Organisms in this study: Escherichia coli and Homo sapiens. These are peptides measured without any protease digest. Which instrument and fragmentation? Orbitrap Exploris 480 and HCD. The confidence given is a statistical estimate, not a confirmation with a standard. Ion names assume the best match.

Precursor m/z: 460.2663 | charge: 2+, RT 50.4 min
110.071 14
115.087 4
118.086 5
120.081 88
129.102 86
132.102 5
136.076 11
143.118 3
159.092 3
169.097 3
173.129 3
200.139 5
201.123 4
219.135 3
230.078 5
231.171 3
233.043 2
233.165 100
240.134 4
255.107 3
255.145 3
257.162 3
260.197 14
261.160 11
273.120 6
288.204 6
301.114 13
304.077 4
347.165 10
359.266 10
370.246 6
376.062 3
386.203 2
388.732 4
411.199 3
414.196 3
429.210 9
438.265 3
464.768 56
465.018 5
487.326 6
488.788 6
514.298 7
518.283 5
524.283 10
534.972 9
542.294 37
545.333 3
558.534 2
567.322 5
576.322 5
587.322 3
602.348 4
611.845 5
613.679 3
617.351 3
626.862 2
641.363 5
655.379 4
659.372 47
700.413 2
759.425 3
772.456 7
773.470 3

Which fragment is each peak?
[(118.086, "y1 +V"), (231.171, "y2 +L"), (359.266, "y3 +K"), (487.326, "y5 +GA"), (602.348, "y6 +D"), (659.372, "y7 +G"), (772.456, "y8 +I"), (261.160, "b2 +FI"), (641.363, "y7-18"), (233.165, "a2"), (230.078, "internal GDG"), (257.162, "internal GAK"), (301.114, "internal GDGA"), (370.246, "internal GAKL"), (120.081, "immonium F")]

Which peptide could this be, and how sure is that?
FIGDGAKLV
Conf.: confident
Alternatives: none in contention

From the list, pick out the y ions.
y1, y2, y3, y5, y6, y7 and y8.

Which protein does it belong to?
26S proteasome regulatory subunit 6A (PSMC3, P17980, Homo sapiens), residues 260 to 268.